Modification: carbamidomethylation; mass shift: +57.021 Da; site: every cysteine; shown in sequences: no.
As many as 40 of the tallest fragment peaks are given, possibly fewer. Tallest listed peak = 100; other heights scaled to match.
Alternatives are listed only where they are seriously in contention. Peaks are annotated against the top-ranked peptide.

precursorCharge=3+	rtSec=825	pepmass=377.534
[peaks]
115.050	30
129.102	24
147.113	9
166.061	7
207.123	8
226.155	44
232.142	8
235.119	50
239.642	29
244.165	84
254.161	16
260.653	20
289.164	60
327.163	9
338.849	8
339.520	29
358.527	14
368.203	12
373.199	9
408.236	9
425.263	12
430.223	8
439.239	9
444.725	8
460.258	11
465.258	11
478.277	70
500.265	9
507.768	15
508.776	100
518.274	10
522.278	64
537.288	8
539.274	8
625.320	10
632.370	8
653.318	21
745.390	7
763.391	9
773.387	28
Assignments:
| m/z | ion |
|---|---|
| 147.113 | y1 |
| 244.165 | y2 |
| 478.277 | y4 |
| 239.642 | y4^2 |
| 763.391 | y7 |
| 508.776 | y9^2 |
| 339.520 | y9^3 |
| 537.288 | y10^2 |
| 358.527 | y10^3 |
| 115.050 | b2 |
| 368.203 | b4 |
| 465.258 | b5 |
| 522.278 | b6 |
| 653.318 | b7 |
| 327.163 | b7^2 |
| 129.102 | y1-H2O |
| 226.155 | y2-H2O |
| 500.265 | y9-NH3^2 |
| 625.320 | a7 |
| 207.123 | internal PH-CO |
| 235.119 | internal PH |
| 254.161 | internal PR |
| 408.236 | internal GPRP |
| 539.274 | internal PRPGM |
First choice: GGPRPGMPHPK
Posterior probability: 99%
Runners-up: none found
Molecular formula: C49H79N17O12S
Calculated mass: 1129.5815 Da
Observed mass: 1129.580 Da
Residues the ladder does not order: P3-R4, P8-H9

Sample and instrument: Recorded for this sample: run type: standard. The data were collected using HCD fragmentation. Material: synthetic peptides.